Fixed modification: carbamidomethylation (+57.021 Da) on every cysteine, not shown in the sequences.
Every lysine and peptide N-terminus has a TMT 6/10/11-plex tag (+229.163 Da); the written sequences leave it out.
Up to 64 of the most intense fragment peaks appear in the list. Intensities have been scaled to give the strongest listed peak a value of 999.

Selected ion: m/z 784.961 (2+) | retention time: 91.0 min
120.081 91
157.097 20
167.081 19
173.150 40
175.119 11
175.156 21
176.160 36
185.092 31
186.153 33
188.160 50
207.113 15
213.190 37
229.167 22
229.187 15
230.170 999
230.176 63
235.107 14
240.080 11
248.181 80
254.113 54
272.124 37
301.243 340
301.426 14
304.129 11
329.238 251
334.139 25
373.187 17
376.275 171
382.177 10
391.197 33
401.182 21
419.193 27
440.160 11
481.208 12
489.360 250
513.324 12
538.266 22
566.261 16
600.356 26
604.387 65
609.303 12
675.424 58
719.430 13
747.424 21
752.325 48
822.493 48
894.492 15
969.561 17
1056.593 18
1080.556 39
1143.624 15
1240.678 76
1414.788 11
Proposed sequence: VPSSFFADIK [secure, 99%]
PTMs: only the fixed ones | Formula: C69[13C]8H119N13[15N]2O19 | Calculated mass: 1567.9016 Da | Matched intensity: 82% | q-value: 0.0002 | Protein match: Receptor-type tyrosine-protein phosphatase N2 (Ptprn2, P80560) | Residues: 525-534 | Organism: Mus musculus | Measured neutral mass: 1567.907 Da | Residues the ladder does not order: none
Ions assigned: 376.275 -> y1, 489.360 -> y2, 604.387 -> y3, 675.424 -> y4, 822.493 -> y5, 969.561 -> y6, 1056.593 -> y7, 1143.624 -> y8, 1240.678 -> y9, 329.238 -> b1, 513.324 -> b3, 600.356 -> b4, 747.424 -> b5, 894.492 -> b6, 1080.556 -> b8, 301.243 -> a1, 719.430 -> a5, 157.097 -> PS-CO internal, 167.081 -> PS-H2O internal, 185.092 -> PS internal, 207.113 -> SF-CO internal, 235.107 -> SF internal, 254.113 -> PSS-H2O internal, 272.124 -> PSS internal, 334.139 -> FAD internal, 382.177 -> SFF internal, 419.193 -> PSSF internal, 481.208 -> FFAD internal, 566.261 -> PSSFF internal, 120.081 -> immonium F, 230.170 -> intact tag

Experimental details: Taxonomy: Mus musculus. The sample: run type: fraction series; material: hippocampus; time: 12 months of age; extract: RIPA-insoluble fraction (8 M urea, 2% SDS); tmt mix: wild type and N40K transgenic; fraction: 30. Digestion protease: trypsin. Instrument = Q Exactive HF; fragmentation = HCD.